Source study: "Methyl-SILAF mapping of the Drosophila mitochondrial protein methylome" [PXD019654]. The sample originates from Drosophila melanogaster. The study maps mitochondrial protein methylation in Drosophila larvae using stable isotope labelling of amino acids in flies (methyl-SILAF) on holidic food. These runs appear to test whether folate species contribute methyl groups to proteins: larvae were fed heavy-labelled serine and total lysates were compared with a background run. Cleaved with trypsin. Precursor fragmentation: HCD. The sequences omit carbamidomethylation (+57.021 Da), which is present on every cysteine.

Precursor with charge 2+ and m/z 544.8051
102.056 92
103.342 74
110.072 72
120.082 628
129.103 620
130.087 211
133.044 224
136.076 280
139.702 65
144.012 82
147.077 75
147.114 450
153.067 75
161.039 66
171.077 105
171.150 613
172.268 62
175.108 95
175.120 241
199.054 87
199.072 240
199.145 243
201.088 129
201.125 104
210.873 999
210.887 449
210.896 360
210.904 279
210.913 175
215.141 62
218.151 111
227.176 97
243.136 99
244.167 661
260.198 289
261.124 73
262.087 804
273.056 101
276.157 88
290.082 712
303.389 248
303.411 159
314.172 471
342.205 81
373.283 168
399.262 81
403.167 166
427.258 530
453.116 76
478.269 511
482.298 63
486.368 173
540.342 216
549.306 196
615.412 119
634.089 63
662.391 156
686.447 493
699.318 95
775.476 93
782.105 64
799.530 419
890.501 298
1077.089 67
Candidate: CEIAELLIK, 99%
Elemental formula: C48H85N11O15S
Mass error: +0.8 ppm
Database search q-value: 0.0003
Source protein: Probable 2-oxoadipate dehydrogenase complex component E1 homolog (Oadh, Q9VA02)
Position in protein: 166-174
Fragment assignments: Imm-E at 102.06, y1-H2O at 129.10, y1-NH3 at 130.09, a1 at 133.04, y1 at 147.11, y2 at 260.20, a2 at 262.09, b2 at 290.08, internal EIA at 314.17, y3 at 373.28, b3 at 403.17, internal IAEL at 427.26, y4 at 486.37, y5 at 615.41, y6 at 686.45, y7 at 799.53